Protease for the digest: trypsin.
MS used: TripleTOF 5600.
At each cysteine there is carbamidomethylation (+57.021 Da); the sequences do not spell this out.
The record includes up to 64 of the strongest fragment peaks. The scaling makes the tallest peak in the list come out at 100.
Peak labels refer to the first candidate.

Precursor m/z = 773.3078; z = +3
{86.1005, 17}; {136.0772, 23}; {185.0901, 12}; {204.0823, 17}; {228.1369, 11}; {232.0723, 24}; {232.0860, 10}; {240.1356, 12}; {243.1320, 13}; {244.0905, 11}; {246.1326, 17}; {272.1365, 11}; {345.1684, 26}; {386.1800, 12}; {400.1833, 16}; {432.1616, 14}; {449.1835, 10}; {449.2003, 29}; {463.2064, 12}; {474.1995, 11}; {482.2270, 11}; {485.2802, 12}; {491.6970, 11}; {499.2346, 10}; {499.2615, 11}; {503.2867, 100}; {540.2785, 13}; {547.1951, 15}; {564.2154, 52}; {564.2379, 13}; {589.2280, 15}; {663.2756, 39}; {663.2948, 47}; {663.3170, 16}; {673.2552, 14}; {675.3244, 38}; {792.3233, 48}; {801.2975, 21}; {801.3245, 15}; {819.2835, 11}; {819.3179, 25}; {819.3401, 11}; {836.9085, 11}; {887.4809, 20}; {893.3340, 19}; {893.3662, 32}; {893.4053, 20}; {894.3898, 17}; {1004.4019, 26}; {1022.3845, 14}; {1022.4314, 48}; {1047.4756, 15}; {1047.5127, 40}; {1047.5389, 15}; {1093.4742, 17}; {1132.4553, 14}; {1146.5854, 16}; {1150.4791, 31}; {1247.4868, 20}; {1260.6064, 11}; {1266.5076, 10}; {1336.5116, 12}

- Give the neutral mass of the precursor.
  The calculation (m/z − 1.00728) × 3 returns 2316.902 Da.

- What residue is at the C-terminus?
  Arginine (R).

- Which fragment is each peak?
  Y immonium 136.0772
a2 204.0823
b2 232.0723
internal-LE 243.1320
internal-ADG 244.0905
y2-NH3 272.1365
y3-NH3 432.1616
y3 449.2003
b4 474.1995
y4-NH3 547.1951
y4 564.2154
b5 589.2280
y5 663.2948
y6 792.3233
b7-H2O 801.2975
b7 819.3179
y7 893.3662
y8-H2O 1004.4019
y8 1022.4314
y9 1093.4742
y10-H2O 1132.4553
y10 1150.4791
y11-H2O 1247.4868

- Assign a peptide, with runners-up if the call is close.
  #1 CALEDETYADGAETEVDCNR (confidence 99%)

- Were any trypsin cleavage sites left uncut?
  Missed sites: 0.